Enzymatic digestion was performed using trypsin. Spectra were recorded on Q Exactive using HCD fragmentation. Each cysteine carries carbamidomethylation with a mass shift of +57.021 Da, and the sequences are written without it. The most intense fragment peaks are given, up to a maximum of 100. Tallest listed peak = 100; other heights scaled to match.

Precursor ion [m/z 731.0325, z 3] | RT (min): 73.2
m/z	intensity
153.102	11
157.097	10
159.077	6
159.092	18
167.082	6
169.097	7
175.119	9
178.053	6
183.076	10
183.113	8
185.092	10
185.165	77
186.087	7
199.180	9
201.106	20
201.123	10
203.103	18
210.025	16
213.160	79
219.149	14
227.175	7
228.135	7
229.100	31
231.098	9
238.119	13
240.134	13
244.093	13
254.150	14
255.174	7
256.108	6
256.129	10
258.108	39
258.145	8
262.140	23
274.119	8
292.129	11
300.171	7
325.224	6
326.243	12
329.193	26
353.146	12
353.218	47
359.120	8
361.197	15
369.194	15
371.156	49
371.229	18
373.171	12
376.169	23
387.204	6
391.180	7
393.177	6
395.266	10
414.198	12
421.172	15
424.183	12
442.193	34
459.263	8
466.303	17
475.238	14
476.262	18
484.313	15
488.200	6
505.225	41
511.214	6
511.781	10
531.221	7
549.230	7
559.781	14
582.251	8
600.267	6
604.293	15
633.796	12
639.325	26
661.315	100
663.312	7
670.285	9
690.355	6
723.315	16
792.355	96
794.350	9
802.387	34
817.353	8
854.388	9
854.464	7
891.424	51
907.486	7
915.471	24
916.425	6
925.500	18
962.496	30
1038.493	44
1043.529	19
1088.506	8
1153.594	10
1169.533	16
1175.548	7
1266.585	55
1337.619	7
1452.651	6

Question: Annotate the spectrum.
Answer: 262.14 (y2 +DK), 391.18 (y3 +E), 505.23 (y4 +N), 604.29 (y5 +V), 661.32 (y6 +G), 792.36 (y7 +M), 891.42 (y8 +V), 1038.49 (y9 +F), 1169.53 (y10 +M), 1266.59 (y11 +P), 633.80 (y11 2+), 1337.62 (y12 +A), 1452.65 (y13 +D), 854.39 (y16 2+ +PSA), 213.16 (b2 +VI), 326.24 (b3 +I), 484.31 (b5 +SA), 854.46 (b9), 925.50 (b10 +A), 1153.59 (b12 +PM), 373.17 (y3-H2O), 488.20 (y4-NH3), 395.27 (b4-H2O), 466.30 (b5-H2O), 907.49 (b10-H2O), 185.17 (a2), 157.10 (int(GV)), 159.08 (int(SA)), 167.08 (int(PS-H2O)), 169.10 (int(AP)), 183.11 (int(IS-H2O)), 185.09 (int(PS)), 199.18 (int(II-CO)), 201.11 (int(PM-CO)), 201.12 (int(IS)), 227.18 (int(II)), 229.10 (int(PM)), 238.12 (int(SAP-H2O)), 244.09 (int(NE)), 256.13 (int(SAP)), 258.11 (int(ADA)), 359.12 (int(NED)), 371.16 (int(PSAD)), 376.17 (int(PMF)), 387.20 (int(VMGV)), 442.19 (int(PSADA)), 475.24 (int(PMFV))

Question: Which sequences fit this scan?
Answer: VIISAPSADAPMFVMGVNEDK (99%)

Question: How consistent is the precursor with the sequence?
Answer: We calculate m/z 731.0306, so the error is +2.6 ppm.

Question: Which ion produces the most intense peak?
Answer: Peak m/z 661.315 -> y6: the last 6 residues (GVNEDK), charge 1+.